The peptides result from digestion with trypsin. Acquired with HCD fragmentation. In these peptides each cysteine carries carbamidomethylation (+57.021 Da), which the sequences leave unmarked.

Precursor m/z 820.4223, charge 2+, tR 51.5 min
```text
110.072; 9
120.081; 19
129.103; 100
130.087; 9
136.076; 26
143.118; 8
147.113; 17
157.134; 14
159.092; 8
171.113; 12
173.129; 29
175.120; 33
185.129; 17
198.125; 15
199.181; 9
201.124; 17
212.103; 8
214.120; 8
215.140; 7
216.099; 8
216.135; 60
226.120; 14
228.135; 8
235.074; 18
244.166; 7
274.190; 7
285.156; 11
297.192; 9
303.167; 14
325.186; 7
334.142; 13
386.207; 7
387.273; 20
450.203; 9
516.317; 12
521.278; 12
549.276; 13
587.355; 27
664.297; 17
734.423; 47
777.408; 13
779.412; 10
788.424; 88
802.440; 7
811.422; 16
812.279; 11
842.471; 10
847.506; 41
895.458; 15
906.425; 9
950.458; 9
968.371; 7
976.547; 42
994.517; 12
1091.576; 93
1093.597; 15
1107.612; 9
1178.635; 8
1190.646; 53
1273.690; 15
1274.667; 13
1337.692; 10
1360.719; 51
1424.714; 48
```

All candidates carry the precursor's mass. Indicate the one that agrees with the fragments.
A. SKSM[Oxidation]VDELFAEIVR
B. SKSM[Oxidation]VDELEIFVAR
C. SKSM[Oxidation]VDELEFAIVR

(A)
The matched b and y ions number 18 for A, 14 for B and 16 for C.

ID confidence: 99%
Peak assignments:
- 120.081: imm F
- 175.120: y1
- 198.125: b2-18
- 216.135: b2
- 235.074: internal SM[Oxidation]
- 274.190: y2
- 285.156: b3-18
- 303.167: b3
- 334.142: internal SM[Oxidation]V
- 386.207: b4-64
- 387.273: y3
- 450.203: b4
- 516.317: y4
- 521.278: a5
- 549.276: b5
- 587.355: y5
- 664.297: b6
- 734.423: y6
- 788.424: parent-64(2+)
- 811.422: parent-18(2+)
- 847.506: y7
- 906.425: b8
- 976.547: y8
- 1091.576: y9
- 1190.646: y10
- 1273.690: y11-64
- 1337.692: y11
- 1360.719: y12-64
- 1424.714: y12